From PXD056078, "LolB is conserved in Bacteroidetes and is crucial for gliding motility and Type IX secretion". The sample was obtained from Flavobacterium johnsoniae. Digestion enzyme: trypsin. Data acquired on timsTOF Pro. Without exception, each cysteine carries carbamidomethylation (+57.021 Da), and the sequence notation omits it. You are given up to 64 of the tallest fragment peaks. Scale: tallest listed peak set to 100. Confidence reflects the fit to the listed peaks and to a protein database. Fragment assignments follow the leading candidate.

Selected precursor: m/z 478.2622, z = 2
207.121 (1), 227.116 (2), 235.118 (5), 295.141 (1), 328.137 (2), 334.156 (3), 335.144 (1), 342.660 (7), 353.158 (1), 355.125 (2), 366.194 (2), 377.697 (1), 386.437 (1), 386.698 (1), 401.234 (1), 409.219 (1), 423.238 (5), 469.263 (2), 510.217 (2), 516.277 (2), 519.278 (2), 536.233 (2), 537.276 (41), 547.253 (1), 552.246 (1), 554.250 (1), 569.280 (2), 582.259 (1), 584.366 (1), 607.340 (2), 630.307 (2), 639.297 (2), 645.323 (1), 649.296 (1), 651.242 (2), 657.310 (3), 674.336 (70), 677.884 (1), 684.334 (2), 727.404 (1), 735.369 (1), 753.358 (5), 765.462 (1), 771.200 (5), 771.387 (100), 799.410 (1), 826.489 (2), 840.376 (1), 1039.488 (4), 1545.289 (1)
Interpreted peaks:
- 235.118: PH internal
- 335.144: HNT-H2O internal
- 353.158: HNT internal
- 401.234: b4-H2O
- 423.238: y3
- 469.263: p-H2O++
- 537.276: y4
- 657.310: y5-NH3
- 674.336: y5
- 771.387: y6
Peptide: ALPHNTFR
How sure: 98%
Chemical formula: C43H66N14O11
Cleavages seen: 4 of 7
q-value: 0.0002
Protein: DUF4837 family protein (SAMN05444388_108154, A0A1M5RI34)
Protein positions: 108-115
Precursor neutral mass: 954.510 Da